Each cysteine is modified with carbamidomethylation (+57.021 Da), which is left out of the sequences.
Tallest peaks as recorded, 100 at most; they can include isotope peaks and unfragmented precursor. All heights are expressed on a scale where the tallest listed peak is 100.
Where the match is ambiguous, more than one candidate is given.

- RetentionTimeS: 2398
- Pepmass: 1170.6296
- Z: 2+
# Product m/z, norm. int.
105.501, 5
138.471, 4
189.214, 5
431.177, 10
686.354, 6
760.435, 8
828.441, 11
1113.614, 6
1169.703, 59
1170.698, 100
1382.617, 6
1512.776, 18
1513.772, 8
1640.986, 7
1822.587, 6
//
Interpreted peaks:
- y7, 760.435
- y14, 1512.776
- b4, 431.177
- b8, 828.441
- y14 13C, 1513.772
Putative peptide: VSEDIGKVPVQVEEAPGFVVNK
Match probability: 0.60
Precursor neutral mass: 2339.245 Da

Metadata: Proteolysis was carried out with trypsin. Spectra were recorded on Q Exactive HF using HCD fragmentation.